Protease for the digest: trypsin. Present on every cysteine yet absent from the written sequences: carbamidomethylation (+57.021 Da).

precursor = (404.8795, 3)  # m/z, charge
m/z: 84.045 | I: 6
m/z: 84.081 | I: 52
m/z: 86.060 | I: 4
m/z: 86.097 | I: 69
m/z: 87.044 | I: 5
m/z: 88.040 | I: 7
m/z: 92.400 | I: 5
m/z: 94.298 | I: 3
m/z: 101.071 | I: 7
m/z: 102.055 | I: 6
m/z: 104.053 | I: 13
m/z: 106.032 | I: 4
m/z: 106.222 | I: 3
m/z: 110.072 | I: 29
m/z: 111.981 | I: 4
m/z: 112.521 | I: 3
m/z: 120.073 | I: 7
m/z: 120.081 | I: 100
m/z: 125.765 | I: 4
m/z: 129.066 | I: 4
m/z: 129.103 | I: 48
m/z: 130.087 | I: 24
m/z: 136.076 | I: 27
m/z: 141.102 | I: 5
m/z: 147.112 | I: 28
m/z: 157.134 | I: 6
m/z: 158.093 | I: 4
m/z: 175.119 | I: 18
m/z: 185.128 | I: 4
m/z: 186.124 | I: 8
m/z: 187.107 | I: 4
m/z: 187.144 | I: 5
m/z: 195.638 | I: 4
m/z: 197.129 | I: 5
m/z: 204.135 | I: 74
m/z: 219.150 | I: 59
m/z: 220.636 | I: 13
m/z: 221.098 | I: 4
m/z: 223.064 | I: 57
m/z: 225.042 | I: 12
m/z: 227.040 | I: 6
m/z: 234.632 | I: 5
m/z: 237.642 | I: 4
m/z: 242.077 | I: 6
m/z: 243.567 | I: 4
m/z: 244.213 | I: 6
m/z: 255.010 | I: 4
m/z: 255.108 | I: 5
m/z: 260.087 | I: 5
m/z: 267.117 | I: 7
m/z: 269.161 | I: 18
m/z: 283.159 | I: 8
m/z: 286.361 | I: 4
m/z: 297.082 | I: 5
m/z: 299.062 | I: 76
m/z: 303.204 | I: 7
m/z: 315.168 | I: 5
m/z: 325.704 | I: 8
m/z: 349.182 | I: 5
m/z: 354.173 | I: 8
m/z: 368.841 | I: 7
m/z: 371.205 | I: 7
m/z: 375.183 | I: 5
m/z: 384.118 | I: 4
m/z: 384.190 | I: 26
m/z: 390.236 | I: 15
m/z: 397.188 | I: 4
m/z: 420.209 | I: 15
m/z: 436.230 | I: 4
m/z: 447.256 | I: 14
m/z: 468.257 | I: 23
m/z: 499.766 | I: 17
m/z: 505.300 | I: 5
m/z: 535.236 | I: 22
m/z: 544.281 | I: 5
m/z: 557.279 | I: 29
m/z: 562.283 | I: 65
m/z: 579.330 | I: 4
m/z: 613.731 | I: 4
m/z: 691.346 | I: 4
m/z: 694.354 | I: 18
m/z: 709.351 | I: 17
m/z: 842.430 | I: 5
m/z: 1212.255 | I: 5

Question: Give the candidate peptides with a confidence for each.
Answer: VDRPPIDSEGK - 0.99

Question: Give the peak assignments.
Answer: 204.14: y2, 86.10: imm(L/I), 84.08: imm(K-NH3), 129.10: y1-H2O, 557.28: y10 2+, 147.11: y1, 130.09: y1-NH3, 468.26: b4, 535.24: y5, 499.77: y9 2+, 420.21: y4, 283.16: b5 2+, 186.12: y2-H2O, 354.17: b3-NH3, 88.04: imm(D), 371.21: b3, 84.05: imm(E-H2O), 102.06: imm(E), 234.63: b4 2+, 315.17: y3-H2O, 842.43: y8, 187.11: a2

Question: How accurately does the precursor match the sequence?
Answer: We calculate m/z 404.8788, so the error is +1.7 ppm.

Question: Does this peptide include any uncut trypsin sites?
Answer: Missed cleavages: none.